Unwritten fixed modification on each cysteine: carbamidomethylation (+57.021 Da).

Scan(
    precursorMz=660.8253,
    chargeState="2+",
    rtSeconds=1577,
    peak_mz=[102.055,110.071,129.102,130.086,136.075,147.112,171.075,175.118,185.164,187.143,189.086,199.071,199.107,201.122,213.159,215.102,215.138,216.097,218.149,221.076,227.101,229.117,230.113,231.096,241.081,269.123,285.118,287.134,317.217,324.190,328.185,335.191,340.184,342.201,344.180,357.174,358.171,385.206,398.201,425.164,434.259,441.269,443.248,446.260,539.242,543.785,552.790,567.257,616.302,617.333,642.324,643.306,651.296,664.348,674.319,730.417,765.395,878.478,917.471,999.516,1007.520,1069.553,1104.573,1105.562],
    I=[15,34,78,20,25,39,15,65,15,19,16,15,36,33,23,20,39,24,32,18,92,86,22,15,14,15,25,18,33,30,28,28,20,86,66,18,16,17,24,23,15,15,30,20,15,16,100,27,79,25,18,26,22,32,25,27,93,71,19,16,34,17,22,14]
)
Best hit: ESPEITTEVTSK (confidence 0.99)
Mods: none | Chemical formula: C55H93N13O24 | Calculated monoisotopic mass: 1319.6456 Da | Share of listed intensity explained: 35% | Bond coverage: 8 of 11 | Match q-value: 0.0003 | Neutral mass: 1319.636 Da | Cleavage: one end was not made by the enzyme | Residues the ladder does not order: E1-S2, T7-E8, T10-S11
Fragment assignments:
- 552.790: y10++
- 765.395: y7
- 129.102: y1-H2O
- 878.478: y8
- 344.180: internal-EIT
- 147.112: y1
- 1007.520: y9
- 664.348: y6
- 335.191: y3
- 425.164: b4-H2O
- 1104.573: y10
- 130.086: y1-NH3
- 340.184: internal-PEI
- 189.086: a2
- 543.785: y10-H2O++
- 102.055: a1
- 434.259: y4
- 199.071: b2-H2O

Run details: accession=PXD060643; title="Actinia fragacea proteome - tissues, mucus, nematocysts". Organism(s): Actinia fragacea. Sample conditions: extract: SDT buffer protein extract, trypsin digest. Proteins were digested with trypsin. Spectra were acquired by HCD fragmentation; the instrument was Q Exactive HF.